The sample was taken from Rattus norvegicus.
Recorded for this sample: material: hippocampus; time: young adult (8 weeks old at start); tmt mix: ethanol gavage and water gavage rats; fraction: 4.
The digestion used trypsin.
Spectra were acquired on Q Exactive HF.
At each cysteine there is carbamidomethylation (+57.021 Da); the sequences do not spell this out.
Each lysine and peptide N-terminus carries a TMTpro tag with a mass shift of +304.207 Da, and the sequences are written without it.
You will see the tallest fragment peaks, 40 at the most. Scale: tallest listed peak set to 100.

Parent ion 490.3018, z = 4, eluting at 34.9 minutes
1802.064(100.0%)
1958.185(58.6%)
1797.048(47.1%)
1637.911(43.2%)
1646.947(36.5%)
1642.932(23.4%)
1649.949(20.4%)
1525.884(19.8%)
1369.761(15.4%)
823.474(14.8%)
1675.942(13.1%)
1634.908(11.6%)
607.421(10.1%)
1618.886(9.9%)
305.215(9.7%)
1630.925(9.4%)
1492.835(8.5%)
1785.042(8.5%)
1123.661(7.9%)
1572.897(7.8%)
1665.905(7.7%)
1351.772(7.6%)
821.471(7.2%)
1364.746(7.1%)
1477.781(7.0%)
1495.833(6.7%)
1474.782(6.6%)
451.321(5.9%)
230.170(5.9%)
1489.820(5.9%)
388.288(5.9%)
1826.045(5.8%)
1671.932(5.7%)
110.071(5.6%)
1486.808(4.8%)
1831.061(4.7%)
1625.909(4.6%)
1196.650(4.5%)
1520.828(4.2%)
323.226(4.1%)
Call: KQEELN(deam)RK
Certainty: 45%
Identified fragments:
1802.064(100.0%) <unassigned>
1958.185(58.6%) <precursor>
1797.048(47.1%) <unassigned>
1637.911(43.2%) <unassigned>
1646.947(36.5%) <unassigned>
1642.932(23.4%) <unassigned>
1649.949(20.4%) <unassigned>
1525.884(19.8%) <unassigned>
1369.761(15.4%) <unassigned>
823.474(14.8%) <unassigned>
1675.942(13.1%) <unassigned>
1634.908(11.6%) <unassigned>
607.421(10.1%) <y2>
1618.886(9.9%) <unassigned>
305.215(9.7%) <whole tag>
1630.925(9.4%) <unassigned>
1492.835(8.5%) <unassigned>
1785.042(8.5%) <unassigned>
1123.661(7.9%) <b4>
1572.897(7.8%) <unassigned>
1665.905(7.7%) <unassigned>
1351.772(7.6%) <b6>
821.471(7.2%) <unassigned>
1364.746(7.1%) <unassigned>
1477.781(7.0%) <unassigned>
1495.833(6.7%) <unassigned>
1474.782(6.6%) <unassigned>
451.321(5.9%) <y1>
230.170(5.9%) <unassigned>
1489.820(5.9%) <unassigned>
388.288(5.9%) <unassigned>
1826.045(5.8%) <unassigned>
1671.932(5.7%) <unassigned>
110.071(5.6%) <unassigned>
1486.808(4.8%) <unassigned>
1831.061(4.7%) <unassigned>
1625.909(4.6%) <unassigned>
1196.650(4.5%) <unassigned>
1520.828(4.2%) <unassigned>
323.226(4.1%) <unassigned>